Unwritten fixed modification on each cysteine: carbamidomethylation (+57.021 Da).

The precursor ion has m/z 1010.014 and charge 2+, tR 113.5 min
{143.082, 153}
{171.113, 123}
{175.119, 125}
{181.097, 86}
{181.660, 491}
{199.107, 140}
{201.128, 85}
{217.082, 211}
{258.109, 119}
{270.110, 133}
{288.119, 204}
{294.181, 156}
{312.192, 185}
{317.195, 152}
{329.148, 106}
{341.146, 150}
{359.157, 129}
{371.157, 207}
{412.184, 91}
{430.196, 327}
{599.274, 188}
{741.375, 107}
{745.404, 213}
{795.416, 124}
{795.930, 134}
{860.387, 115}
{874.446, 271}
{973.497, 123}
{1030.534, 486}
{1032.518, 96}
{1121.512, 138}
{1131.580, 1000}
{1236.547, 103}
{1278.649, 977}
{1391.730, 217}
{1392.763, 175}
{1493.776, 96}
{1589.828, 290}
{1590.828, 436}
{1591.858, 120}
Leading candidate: AAADTPTLFTGVEWLEAAR, secure, 99%
PTMs: none; Matched intensity: 76%; From protein: Possible alanine rich transferase (Rv2739c, O33282); Position in protein: 26-44; Taxon: Mycobacterium tuberculosis; Observed mass: 2018.013 Da; Stretches of unproven order: A3-D4, P6-T7, W14-E16
Fragment matches:
* 1131.580 = y10
* 1278.649 = y11
* 1030.534 = y9
* 1590.828 = y14 13C
* 430.196 = b5
* 1589.828 = y14
* 874.446 = y7
* 1391.730 = y12
* 745.404 = y6
* 217.082 = int(DT)
* 288.119 = int(ADT)
* 312.192 = int(PTL)
* 294.181 = int(PTL-H2O)
* 143.082 = b2
* 317.195 = y3
* 199.107 = int(TP)
* 270.110 = int(ADT-H2O)
* 359.157 = int(AADT)
* 175.119 = y1
* 795.416 = y14^2+
* 171.113 = int(TP-CO)
* 973.497 = y8
* 258.109 = int(AAD)
* 741.375 = b8
* 329.148 = b4
* 412.184 = b5-H2O
* 181.097 = int(TP-H2O)

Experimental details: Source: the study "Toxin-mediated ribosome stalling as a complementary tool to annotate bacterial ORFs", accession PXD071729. Biological source: Mycobacterium tuberculosis H37Rv. The proteins underwent trypsin digestion. Instrument used: Orbitrap Eclipse.